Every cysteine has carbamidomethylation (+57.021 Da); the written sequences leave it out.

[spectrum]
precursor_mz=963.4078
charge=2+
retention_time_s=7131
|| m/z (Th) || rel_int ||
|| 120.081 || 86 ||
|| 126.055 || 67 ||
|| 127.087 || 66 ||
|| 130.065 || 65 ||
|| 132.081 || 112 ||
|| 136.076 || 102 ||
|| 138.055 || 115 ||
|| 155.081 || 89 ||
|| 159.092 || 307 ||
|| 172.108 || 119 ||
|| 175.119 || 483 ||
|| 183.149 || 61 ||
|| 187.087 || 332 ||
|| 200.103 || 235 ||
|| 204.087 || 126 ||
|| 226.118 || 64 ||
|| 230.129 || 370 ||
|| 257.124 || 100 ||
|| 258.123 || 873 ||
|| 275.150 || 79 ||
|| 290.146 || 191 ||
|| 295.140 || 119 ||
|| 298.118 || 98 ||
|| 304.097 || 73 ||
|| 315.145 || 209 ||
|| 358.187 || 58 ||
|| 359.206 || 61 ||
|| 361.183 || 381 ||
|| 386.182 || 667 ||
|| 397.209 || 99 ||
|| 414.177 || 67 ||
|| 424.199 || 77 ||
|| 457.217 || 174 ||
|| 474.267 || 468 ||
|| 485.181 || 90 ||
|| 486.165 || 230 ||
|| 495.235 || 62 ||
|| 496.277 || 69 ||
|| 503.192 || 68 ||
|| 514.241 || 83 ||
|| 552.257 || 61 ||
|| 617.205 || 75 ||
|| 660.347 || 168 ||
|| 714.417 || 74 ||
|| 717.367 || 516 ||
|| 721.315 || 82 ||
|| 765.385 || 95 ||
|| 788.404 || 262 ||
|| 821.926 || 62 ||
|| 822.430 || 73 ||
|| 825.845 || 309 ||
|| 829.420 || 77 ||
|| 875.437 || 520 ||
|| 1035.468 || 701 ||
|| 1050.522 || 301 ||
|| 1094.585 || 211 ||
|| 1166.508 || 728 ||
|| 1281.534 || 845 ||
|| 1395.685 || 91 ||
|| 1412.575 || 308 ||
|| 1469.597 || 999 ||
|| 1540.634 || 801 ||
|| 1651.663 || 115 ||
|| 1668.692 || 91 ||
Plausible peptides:
1. AWQAGMDMCSAGWLADR - 0.99
Modified residues: only the fixed ones
Calculated monoisotopic mass: 1924.8019 Da
Explained intensity: 76%
Backbone bonds with an ion: 15 of 16
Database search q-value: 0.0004
From protein: Aggrecan core protein (ACAN, P16112)
Protein positions: 289-305
Neutral mass: 1924.801 Da
Order not fixed by the main ion series: A1-W2
Assigned peaks: 159.092 is imm(W) | 172.108 is QA-CO internal | 175.119 is y1 | 200.103 is QA internal | 230.129 is a2 | 257.124 is QAG internal | 258.123 is b2 | 290.146 is y2 | 304.097 is GMD internal | 315.145 is WQ internal | 358.187 is a3 | 361.183 is y3 | 386.182 is b3 | 457.217 is b4 | 474.267 is y4 | 514.241 is b5 | 660.347 is y5 | 717.367 is y6 | 788.404 is y7 | 825.845 is y15-H2O++ | 875.437 is y8 | 1035.468 is y9 | 1166.508 is y10 | 1281.534 is y11 | 1412.575 is y12 | 1469.597 is y13 | 1540.634 is y14 | 1651.663 is y15-NH3 | 1668.692 is y15

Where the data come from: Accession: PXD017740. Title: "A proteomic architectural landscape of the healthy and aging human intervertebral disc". Organism: Homo sapiens. Recorded for this sample: material: intervertebral disc; extract: 4M guanidine hydrochloride extract, tryptic peptides; fraction: high pH reversed-phase fraction 2. Protein cleavage by trypsin. Fragmentation was carried out by HCD, with Orbitrap Fusion Lumos as the instrument.